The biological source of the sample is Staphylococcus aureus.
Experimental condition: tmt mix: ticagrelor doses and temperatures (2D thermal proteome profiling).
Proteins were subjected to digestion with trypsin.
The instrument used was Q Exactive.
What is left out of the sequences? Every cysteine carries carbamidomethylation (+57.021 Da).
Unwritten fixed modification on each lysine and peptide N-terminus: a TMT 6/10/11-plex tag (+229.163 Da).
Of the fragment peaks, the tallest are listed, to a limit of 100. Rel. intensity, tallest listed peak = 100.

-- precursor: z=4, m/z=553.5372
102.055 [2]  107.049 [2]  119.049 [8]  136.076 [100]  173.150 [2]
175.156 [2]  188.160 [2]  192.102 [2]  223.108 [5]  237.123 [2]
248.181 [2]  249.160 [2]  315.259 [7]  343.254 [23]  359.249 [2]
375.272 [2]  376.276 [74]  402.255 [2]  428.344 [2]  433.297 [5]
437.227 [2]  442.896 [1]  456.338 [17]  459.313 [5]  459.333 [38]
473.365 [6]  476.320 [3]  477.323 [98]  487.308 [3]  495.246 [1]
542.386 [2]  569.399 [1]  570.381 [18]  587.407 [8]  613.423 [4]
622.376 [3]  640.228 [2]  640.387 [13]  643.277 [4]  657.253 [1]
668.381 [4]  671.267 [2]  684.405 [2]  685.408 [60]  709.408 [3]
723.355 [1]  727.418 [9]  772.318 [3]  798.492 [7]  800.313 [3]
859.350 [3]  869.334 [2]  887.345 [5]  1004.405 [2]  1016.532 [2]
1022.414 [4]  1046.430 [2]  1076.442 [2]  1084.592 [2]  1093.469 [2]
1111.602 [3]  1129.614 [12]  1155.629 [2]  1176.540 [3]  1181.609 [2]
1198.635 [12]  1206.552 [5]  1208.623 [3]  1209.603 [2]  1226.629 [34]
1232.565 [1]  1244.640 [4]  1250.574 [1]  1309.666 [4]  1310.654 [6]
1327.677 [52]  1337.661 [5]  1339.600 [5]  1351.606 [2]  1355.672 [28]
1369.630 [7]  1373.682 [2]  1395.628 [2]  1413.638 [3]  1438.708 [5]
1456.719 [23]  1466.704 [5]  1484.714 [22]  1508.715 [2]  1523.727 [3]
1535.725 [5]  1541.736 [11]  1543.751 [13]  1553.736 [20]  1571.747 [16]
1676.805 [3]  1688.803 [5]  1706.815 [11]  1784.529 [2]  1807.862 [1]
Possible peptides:
* LLNDLYLNEESYTK + a calcium ion in place of two protons (+37.947 Da) (site open), probability 0.90
Observed mass: 2210.120 Da
Fragment assignments: 102.06 is Imm-E; 136.08 is Imm-Y; 315.26 is a1; 343.25 is b1; 359.25 is y1-NH3; 376.28 is y1; 428.34 is a2; 456.34 is b2; 459.31 is y2-H2O; 477.32 is y2; 542.39 is a3; 570.38 is b3; 622.38 is y3-H2O; 640.39 is y3; 668.38 is b4-NH3; 685.41 is b4; 709.41 is y4-H2O; 727.42 is y4; 798.49 is b5; 1232.57 is y8-H2O; 1250.57 is y8; 1327.68 is a9; 1337.66 is b9-H2O; 1355.67 is b9; 1395.63 is y9-H2O; 1413.64 is y9; 1456.72 is a10; 1466.70 is b10-H2O; 1484.71 is b10; 1508.72 is y10-H2O; 1543.75 is a11; 1553.74 is b11-H2O; 1571.75 is b11